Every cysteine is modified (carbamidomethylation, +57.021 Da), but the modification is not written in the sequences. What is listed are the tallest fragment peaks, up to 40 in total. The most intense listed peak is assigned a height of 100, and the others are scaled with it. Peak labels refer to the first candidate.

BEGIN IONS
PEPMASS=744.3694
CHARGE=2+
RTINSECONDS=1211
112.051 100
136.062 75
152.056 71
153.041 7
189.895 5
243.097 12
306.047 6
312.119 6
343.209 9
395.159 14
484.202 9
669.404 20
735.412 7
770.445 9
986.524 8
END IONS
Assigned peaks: 243.097 b_2; 312.119 b_3-H2O; 343.209 y_3; 484.202 b_5-H2O; 669.404 y_6; 770.445 y_7; 986.524 y_9
Candidate: (+42.01)-AESTATDTPTKPAR [0.90]
PTMs: acetylation on the N-terminus
Formula: C61H102N18O25
Share of listed intensity explained: 20%
Bond coverage: 5 of 13
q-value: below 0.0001
Source protein: Protein kinase domain-containing protein (PANT1444_LOCUS6223, A0A7S0EAN5)
Organism: Phaeocystis antarctica
Precursor neutral mass: 1486.724 Da
Order taken from the database: A1-E2, S3-A5, T6-D7, P9-K11, P12-R14

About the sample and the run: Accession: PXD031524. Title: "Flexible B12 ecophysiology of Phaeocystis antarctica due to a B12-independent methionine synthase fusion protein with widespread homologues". Derived from Phaeocystis antarctica. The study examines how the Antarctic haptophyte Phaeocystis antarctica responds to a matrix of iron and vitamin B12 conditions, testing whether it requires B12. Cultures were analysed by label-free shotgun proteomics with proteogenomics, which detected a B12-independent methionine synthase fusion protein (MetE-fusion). Tryptic digests of culture proteins; trap and C18 reverse-phase nano-LC (140 min gradient) on a Q Exactive Orbitrap, data-dependent top-10 MS2, label-free. Protease for the digest: trypsin. For these measurements the instrument was Q Exactive.